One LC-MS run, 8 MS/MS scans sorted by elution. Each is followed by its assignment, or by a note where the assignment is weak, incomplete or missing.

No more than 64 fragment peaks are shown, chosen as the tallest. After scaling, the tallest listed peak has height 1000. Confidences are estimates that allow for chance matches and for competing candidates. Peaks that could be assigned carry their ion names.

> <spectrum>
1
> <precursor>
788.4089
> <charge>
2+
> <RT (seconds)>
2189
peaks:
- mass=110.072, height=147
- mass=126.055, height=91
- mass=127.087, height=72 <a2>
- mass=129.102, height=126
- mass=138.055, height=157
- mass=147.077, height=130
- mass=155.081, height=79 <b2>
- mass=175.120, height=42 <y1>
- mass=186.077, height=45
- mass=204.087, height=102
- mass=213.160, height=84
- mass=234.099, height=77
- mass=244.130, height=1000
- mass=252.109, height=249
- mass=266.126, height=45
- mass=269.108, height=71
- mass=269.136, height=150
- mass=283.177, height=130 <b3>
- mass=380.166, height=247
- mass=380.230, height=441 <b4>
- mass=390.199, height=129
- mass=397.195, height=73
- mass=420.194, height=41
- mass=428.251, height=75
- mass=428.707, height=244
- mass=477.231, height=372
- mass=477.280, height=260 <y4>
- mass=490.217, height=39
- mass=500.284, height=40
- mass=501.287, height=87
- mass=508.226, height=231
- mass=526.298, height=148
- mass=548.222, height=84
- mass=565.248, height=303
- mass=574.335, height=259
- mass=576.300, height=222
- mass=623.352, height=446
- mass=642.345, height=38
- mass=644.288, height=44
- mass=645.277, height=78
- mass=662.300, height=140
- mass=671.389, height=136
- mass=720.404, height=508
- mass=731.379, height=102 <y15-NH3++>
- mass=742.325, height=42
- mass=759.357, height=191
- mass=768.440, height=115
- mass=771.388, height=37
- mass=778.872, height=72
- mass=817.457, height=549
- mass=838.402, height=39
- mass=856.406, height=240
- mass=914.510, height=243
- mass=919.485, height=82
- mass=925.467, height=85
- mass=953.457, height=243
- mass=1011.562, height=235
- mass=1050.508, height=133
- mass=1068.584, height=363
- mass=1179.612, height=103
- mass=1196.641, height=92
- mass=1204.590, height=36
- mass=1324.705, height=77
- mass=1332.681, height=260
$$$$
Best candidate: PGKPQ(+0.98)GPPPQGGSKSR (prob. 50%); PGKPQGPPPQ(+0.98)GGSKSR (prob. 25%); PGKPQGPPPQGGSKSR isolated at M+1 (prob. 15%)

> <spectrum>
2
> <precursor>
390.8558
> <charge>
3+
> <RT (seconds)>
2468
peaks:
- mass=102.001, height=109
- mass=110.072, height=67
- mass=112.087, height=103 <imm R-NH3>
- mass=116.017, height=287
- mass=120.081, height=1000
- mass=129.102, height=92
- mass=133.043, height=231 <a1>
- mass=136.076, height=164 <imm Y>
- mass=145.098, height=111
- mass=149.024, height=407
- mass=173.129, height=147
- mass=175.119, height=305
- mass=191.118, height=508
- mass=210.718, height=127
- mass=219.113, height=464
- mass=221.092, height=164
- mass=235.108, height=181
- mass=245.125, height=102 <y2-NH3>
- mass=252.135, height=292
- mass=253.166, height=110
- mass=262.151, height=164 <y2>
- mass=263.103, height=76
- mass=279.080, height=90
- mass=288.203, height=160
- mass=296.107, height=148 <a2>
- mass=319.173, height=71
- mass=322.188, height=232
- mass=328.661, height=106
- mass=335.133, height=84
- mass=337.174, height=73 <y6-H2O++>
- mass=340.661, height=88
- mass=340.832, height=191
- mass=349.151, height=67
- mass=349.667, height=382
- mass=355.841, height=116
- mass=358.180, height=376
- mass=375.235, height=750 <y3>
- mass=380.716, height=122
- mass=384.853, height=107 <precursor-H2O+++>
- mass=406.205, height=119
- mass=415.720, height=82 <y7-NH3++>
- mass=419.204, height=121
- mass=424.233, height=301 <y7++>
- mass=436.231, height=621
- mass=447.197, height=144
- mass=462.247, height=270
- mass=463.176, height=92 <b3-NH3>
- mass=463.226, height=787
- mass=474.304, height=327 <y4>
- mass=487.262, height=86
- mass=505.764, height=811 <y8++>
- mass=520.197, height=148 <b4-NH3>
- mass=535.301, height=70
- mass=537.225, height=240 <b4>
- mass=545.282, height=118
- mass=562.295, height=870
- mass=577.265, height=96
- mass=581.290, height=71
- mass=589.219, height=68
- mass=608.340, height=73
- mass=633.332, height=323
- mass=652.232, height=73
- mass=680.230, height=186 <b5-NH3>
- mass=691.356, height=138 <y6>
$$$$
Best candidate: C(+57.02)YRGC(+57.02)VLRS (prob. 99%)

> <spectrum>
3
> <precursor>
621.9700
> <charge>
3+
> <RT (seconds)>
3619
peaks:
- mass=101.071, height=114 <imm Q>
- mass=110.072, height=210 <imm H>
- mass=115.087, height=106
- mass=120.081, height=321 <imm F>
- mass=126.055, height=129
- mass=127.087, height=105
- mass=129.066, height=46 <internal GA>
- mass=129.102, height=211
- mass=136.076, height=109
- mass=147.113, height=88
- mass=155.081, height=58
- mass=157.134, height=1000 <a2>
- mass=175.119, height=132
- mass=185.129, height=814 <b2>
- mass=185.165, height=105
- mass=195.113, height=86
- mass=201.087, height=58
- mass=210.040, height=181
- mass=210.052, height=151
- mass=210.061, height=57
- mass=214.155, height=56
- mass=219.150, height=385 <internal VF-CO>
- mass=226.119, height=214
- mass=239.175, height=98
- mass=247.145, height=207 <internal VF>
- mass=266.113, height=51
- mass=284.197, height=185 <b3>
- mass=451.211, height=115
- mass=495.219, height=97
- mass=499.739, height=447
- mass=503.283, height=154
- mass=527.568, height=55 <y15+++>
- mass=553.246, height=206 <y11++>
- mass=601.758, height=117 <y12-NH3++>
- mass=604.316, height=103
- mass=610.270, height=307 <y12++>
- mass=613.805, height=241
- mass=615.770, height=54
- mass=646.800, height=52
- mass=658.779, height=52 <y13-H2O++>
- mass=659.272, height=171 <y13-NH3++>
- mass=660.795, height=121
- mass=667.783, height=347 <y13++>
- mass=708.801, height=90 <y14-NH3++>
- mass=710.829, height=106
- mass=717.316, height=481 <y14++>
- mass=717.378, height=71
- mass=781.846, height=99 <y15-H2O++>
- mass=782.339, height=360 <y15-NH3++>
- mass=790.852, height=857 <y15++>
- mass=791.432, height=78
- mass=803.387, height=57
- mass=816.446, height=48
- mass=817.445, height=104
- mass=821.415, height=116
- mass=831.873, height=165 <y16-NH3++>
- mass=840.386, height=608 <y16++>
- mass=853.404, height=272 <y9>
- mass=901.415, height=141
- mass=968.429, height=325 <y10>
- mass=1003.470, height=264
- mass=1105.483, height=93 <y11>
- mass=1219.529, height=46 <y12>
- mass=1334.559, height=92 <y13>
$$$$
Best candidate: ALVFVDNHDNQRGHGAGG (prob. 90%)

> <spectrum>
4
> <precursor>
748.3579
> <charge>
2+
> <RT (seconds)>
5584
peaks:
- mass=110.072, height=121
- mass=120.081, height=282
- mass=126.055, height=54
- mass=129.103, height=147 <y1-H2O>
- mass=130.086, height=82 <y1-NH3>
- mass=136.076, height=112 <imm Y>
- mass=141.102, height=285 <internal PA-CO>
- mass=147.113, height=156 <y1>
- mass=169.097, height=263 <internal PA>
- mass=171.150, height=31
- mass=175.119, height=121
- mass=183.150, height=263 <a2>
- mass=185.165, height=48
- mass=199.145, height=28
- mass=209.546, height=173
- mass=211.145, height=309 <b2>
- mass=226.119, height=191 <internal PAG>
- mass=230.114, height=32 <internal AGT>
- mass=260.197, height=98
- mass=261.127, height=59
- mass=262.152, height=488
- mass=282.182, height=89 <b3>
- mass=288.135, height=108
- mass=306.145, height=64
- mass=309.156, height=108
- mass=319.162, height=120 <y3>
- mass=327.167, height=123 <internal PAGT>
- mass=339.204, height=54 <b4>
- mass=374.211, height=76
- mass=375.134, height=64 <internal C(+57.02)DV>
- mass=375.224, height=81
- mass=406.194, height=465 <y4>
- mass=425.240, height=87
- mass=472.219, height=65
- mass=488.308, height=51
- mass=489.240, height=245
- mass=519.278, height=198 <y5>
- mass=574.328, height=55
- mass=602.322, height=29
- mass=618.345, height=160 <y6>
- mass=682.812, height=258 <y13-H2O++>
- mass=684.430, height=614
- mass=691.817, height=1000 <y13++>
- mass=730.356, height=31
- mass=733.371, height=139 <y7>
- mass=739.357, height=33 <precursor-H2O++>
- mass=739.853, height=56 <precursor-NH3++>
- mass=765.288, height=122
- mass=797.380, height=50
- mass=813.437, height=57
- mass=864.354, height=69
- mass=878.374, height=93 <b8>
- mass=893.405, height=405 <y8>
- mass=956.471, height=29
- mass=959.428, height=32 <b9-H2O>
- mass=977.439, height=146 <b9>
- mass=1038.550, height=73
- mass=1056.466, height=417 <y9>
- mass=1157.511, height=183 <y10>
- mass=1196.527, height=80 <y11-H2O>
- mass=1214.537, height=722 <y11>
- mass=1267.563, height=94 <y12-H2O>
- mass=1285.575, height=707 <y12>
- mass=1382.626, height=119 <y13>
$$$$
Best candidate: LPAGTYC(+57.02)DVISGDK (prob. 99%)

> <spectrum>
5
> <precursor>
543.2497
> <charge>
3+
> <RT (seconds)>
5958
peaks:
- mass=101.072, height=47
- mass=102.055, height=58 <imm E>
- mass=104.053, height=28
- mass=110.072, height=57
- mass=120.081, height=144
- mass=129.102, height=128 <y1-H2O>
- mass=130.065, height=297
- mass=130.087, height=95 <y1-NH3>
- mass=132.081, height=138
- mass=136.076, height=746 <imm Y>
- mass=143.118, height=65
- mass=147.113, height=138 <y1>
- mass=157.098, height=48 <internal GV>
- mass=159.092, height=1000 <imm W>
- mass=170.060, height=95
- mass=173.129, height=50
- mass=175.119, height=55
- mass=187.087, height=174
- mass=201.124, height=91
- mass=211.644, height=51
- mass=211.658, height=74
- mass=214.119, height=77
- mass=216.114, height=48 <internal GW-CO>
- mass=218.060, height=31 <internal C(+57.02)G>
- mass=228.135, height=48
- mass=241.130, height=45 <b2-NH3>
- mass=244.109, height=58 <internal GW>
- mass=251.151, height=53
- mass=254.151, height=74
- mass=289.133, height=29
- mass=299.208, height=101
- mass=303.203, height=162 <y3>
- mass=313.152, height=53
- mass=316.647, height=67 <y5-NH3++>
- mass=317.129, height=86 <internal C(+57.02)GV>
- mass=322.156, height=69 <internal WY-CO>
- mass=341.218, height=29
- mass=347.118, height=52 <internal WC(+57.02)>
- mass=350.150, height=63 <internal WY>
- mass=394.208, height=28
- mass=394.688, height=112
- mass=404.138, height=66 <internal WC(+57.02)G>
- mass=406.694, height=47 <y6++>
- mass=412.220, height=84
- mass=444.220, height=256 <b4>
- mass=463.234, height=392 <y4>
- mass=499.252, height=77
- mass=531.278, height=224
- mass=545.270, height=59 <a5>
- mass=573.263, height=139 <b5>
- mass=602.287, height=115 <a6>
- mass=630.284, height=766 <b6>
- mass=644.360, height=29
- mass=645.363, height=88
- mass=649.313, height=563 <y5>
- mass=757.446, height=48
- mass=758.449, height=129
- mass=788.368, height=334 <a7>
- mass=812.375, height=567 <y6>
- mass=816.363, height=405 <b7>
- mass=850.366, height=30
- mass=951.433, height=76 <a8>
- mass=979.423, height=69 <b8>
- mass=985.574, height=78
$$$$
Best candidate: TRADEGWYWC(+57.02)GVK (prob. 99%)

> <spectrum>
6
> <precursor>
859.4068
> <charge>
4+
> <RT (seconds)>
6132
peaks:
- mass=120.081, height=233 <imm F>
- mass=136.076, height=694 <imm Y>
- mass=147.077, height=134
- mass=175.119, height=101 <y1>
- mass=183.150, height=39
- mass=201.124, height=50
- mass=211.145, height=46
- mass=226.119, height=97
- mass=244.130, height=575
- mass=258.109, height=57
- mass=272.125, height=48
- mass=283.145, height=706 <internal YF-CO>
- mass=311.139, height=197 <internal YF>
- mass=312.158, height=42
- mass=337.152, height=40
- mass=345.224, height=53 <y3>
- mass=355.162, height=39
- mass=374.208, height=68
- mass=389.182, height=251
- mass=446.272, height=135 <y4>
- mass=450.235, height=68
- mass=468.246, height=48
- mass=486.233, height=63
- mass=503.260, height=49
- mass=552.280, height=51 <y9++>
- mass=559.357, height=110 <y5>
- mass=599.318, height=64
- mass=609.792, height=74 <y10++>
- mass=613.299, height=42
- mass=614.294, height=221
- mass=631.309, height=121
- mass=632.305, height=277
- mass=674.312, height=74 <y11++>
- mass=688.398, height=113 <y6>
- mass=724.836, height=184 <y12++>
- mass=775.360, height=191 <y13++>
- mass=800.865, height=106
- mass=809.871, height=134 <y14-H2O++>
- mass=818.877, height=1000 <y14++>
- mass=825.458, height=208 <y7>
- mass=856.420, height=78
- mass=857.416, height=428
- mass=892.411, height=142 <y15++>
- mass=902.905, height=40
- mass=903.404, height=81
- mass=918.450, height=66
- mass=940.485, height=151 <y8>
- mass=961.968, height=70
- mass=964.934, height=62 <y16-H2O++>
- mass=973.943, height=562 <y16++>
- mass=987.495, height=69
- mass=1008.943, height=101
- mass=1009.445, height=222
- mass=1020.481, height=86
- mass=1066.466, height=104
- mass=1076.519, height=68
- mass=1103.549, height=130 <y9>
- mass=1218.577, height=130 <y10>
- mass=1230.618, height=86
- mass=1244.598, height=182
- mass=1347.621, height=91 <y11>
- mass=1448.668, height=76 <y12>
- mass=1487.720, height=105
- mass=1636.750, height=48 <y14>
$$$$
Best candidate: (+43.01)-GPTWAGKMYGPGGGKYFSTTEDYDHEITGLR (prob. 90%)

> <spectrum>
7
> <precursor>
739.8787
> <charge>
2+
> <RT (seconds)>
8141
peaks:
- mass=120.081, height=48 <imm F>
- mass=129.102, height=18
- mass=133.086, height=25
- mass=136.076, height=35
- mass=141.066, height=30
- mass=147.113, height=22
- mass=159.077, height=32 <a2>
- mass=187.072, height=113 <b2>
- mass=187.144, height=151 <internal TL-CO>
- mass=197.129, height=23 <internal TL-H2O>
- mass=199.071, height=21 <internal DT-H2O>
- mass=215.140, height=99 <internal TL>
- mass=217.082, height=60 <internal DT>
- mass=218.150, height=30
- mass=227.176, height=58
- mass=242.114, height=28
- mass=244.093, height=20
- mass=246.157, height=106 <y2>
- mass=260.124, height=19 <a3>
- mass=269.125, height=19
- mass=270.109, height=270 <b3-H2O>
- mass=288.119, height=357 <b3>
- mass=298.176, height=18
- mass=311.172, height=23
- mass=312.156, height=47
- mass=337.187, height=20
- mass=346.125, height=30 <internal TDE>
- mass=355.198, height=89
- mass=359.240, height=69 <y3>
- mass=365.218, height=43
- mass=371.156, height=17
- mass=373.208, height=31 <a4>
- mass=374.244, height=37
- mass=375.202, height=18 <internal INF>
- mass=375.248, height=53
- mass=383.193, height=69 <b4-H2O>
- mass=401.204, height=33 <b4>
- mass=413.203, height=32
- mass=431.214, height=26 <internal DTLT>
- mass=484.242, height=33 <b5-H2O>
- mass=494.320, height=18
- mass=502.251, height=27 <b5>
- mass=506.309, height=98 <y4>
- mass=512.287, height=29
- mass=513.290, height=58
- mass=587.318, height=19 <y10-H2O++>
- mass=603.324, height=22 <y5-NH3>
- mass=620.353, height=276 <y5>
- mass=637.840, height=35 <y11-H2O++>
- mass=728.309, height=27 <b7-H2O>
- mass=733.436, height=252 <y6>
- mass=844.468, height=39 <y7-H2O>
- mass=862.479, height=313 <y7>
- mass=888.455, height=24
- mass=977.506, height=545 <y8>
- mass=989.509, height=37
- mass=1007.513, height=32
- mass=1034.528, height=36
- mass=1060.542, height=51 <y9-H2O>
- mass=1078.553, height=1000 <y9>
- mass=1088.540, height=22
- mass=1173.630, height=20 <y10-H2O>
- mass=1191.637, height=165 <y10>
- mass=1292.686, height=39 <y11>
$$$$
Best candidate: ADTLTDEINFLRA (prob. 99%)

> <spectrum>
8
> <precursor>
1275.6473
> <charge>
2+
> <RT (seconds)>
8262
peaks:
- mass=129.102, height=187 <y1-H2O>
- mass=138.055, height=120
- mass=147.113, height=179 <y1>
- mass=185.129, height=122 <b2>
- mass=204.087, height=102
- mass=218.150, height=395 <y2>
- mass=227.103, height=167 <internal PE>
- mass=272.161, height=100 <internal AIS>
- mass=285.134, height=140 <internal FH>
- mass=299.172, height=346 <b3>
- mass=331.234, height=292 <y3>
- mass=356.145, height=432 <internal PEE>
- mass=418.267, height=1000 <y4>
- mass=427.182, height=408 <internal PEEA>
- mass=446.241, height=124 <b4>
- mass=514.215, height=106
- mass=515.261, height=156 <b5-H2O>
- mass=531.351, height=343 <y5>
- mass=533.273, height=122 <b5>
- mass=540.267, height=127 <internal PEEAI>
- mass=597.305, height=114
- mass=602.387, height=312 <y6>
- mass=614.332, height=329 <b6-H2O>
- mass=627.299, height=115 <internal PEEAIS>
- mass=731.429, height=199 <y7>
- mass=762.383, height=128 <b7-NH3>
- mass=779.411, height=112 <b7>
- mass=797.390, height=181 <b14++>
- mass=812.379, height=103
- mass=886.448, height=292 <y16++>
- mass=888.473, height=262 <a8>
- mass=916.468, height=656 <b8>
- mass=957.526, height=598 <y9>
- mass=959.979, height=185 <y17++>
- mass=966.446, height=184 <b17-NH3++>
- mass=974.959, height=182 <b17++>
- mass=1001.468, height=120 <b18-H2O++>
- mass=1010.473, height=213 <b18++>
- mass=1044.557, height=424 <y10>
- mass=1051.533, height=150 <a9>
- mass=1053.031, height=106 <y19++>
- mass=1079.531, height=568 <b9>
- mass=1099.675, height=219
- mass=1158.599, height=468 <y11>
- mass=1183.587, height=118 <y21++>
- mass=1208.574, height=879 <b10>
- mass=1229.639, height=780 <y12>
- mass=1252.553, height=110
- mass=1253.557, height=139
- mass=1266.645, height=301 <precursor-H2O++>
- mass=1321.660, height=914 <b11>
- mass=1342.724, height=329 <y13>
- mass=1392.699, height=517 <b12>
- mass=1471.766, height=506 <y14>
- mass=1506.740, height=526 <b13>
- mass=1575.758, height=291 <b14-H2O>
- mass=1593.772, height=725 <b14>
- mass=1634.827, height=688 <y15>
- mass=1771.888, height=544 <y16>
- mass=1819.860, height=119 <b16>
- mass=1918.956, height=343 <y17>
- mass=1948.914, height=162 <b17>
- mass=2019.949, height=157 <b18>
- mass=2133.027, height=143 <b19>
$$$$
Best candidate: ALNFSVFHYEIANSPEEAISLAK (prob. 99%)

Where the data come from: The sample under study is from Homo sapiens. Sample conditions: material: stimulated saliva; extract: LysC and trypsin digest; method: nano-LC C18 reversed phase, Q Exactive HF, top12 DDA HCD. Dissociation method: HCD.